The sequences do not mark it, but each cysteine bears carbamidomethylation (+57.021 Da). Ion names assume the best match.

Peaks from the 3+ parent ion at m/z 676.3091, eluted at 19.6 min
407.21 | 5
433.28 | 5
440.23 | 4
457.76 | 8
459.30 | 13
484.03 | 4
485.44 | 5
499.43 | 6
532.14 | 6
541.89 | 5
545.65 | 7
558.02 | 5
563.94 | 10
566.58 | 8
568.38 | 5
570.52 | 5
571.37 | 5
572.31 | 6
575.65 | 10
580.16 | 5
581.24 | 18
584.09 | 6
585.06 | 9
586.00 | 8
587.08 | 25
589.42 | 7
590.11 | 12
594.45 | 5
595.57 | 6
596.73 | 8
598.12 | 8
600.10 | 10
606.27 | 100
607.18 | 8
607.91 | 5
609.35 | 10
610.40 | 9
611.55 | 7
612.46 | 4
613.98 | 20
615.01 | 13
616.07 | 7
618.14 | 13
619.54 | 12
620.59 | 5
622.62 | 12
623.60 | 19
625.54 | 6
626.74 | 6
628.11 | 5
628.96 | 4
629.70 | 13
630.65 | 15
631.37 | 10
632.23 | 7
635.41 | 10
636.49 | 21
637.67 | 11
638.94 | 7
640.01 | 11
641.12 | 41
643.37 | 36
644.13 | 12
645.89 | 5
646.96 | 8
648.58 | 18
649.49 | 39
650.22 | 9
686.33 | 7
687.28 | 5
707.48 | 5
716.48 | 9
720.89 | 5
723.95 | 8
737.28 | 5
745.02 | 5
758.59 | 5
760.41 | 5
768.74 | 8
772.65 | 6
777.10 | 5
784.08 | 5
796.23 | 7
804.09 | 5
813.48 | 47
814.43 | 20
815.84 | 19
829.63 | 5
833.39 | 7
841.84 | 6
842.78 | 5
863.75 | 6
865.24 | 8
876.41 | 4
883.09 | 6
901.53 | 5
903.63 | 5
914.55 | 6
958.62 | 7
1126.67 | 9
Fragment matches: 459.30 -> y(4), 563.94 -> y(10)²⁺, 590.11 -> y(16)³⁺, 686.33 -> b(7), 716.48 -> y(6), 813.48 -> y(7), 815.84 -> y(15)²⁺, 901.53 -> b(9), 914.55 -> y(8), 1126.67 -> y(10)
Putative peptide: GSDHSSDKSPS(fo)TPEQGVQR
P(correct): 75%
Competing matches: GSDHSSDKSPST(fo)PEQGVQR - 5%; GSDHSSDKS(fo)PSTPEQGVQR - 5%

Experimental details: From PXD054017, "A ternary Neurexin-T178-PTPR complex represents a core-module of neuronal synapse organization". Species in the dataset: Mus musculus and Rattus norvegicus. Experimental condition: material: brain membrane fraction; treatment: affinity purification with anti-GBRG2; method: Orbitrap Elite, CID top10. Protein cleavage by trypsin. Fragment masses are of low resolution, good to about 0.5 m/z.